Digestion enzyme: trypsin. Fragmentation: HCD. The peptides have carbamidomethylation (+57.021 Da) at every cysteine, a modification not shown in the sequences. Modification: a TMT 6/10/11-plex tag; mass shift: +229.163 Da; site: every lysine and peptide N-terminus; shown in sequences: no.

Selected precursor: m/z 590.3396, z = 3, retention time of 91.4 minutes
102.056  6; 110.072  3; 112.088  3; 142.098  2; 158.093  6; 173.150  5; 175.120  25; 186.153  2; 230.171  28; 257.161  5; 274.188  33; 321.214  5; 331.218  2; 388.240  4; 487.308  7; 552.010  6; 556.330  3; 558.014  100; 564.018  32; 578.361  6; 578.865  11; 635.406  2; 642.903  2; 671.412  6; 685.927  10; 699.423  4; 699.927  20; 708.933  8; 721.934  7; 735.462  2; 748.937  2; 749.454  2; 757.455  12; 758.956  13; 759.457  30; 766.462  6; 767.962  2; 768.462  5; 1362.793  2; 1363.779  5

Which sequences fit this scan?
TGVS[Phospho]LEKLEVR [0.99]

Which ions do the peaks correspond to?
- y2, 274.188
- cleaved tag, 230.171
- y1, 175.120
- b3, 487.308
- b7-H3PO4++, 578.361
- y1-NH3, 158.093
- Imm-E, 102.056
- y2-NH3, 257.161
- b9-H3PO4++, 699.423
- b2, 388.240
- Imm-R-NH3, 112.088
- b4-H3PO4, 556.330
- b1, 331.218

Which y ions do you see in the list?
y1 and y2.